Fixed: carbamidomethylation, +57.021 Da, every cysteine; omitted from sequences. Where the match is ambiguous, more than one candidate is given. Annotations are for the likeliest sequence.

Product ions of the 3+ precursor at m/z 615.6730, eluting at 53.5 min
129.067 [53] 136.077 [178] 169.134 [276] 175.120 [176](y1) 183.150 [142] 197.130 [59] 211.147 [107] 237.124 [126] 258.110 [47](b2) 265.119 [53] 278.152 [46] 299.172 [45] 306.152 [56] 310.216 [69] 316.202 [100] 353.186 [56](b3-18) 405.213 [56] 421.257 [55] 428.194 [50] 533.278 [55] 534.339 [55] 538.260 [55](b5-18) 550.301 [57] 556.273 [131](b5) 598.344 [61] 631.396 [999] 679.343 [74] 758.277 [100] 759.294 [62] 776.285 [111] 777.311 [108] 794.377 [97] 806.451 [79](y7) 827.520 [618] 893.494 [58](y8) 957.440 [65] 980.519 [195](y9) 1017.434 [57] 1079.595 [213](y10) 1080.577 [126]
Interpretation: EQLANPIVSSGNSLFLR 0.90
Modifications: none; Theoretical neutral mass: 1843.9792 Da; Precursor error: +9.7 ppm; Intensity explained: 20%; Backbone bonds with an ion: 7 of 16; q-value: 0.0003; Neutral mass: 1843.997 Da; Order not shown by the fragments: E1-Q2, L3-N5, P6-I7, G11-L16
Probably mixed in: TYYM(ox)SGGLQPVPIVFR, charge 3, m/z 615.33; its peaks: 265.12 [b2], 421.26 [y3], 534.34 [y4], 631.40 [y5], 827.52 [y7], 1017.43 [b9]

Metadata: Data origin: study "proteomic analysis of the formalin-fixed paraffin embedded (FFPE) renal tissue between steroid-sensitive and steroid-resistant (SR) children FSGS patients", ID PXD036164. Sampled organism(s): Homo sapiens. The sample: material: kidney biopsy, formalin-fixed paraffin-embedded; clinical group: focal segmental glomerulosclerosis (children). Digested with trypsin. Spectra were recorded on Q Exactive HF using HCD fragmentation.